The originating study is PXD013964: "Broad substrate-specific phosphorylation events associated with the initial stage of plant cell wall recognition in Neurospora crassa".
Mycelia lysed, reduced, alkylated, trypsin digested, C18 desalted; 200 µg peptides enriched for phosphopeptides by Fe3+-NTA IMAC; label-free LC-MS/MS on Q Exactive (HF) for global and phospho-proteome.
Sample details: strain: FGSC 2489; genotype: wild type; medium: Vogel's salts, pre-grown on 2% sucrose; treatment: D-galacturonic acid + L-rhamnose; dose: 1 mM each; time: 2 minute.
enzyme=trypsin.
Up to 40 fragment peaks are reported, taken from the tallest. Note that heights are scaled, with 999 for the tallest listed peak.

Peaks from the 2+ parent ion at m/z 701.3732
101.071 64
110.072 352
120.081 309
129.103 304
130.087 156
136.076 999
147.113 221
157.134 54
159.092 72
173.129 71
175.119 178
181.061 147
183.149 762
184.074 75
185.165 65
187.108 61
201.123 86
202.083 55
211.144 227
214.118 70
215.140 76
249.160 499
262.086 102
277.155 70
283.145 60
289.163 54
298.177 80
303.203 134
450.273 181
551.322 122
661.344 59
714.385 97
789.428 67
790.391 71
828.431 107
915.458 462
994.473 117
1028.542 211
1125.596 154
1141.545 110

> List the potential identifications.
LYPLSNYTFGVK
Confidence in the match: 0.99
Runners-up: nothing close

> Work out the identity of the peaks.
{"147.113": "y1", "303.203": "y3", "450.273": "y4", "551.322": "y5", "714.385": "y6", "828.431": "y7", "915.458": "y8", "1028.542": "y9", "1125.596": "y10", "277.155": "b2", "129.103": "y1-H2O", "130.087": "y1-NH3", "249.160": "a2", "173.129": "internal LS-CO", "183.149": "internal PL-CO", "184.074": "internal SN-H2O", "201.123": "internal LS", "202.083": "internal SN", "211.144": "internal PL", "298.177": "internal PLS", "120.081": "immonium F", "136.076": "immonium Y"}

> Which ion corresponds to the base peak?
The signal at m/z 136.076 is annotated immonium Y: the immonium ion of tyrosine.